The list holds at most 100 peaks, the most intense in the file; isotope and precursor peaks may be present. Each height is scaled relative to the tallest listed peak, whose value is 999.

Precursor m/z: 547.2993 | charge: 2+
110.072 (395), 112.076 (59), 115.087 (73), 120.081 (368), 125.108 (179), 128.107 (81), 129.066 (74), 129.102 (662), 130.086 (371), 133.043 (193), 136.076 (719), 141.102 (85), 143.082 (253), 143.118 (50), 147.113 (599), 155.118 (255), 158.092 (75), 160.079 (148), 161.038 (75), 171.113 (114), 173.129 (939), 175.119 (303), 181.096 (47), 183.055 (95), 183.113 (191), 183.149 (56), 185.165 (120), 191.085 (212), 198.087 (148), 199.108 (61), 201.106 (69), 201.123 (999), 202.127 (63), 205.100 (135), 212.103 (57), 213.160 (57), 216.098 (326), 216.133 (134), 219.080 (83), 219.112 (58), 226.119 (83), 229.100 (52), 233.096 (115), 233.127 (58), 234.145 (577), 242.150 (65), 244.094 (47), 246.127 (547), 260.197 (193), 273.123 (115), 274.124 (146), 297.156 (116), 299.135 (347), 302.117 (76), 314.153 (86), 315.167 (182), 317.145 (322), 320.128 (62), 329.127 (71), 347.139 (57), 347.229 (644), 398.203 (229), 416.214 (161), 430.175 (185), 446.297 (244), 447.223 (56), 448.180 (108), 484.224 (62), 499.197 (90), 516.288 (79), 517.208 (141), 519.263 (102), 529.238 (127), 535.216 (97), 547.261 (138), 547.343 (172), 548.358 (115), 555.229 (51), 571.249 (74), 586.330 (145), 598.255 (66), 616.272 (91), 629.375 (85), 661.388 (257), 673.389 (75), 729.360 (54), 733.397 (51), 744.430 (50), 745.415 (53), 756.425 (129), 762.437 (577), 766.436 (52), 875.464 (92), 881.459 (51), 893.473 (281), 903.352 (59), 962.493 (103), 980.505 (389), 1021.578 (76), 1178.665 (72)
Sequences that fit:
#1 LSMTNTVLSK 0.99
Molecular formula: C46H84N12O16S | Calculated mass: 1092.5849 Da | Intensity explained: 49% | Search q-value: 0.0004
Ion assignments:
m/z 129.102: y1-H2O+
m/z 130.086: y1-NH3+
m/z 147.113: y1+
m/z 173.129: a2+
m/z 183.113: b2-H2O+
m/z 201.123: b2+
m/z 202.127: b2+ M+1
m/z 216.133: y2-H2O+
m/z 234.145: y2+
m/z 297.156: NTV-H2O internal
m/z 299.135: TNT-H2O internal
m/z 302.117: SMT-H2O internal
m/z 314.153: b3-H2O+
m/z 315.167: NTV internal
m/z 317.145: TNT internal
m/z 320.128: SMT internal
m/z 329.127: MTN-H2O internal
m/z 347.139: MTN internal
m/z 347.229: y3+
m/z 416.214: TNTV internal
m/z 446.297: y4+
m/z 529.238: b5-H2O+
m/z 661.388: y6+
m/z 729.360: b7-H2O+
m/z 744.430: y7-H2O+
m/z 745.415: y7-NH3+
m/z 762.437: y7+
m/z 875.464: y8-H2O+
m/z 893.473: y8+
m/z 962.493: y9-H2O+
m/z 980.505: y9+

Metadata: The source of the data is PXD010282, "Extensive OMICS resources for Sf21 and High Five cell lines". Species listed for the study: Spodoptera frugiperda and Trichoplusia ni. The sample: strain: Sf21; material: cells; extract: tryptic peptides, high pH reversed-phase prefractionated; method: MaxQuant Andromeda peak list, HCD FTMS. Proteolysis: trypsin. Note that fragments of known charge are reported as if singly charged.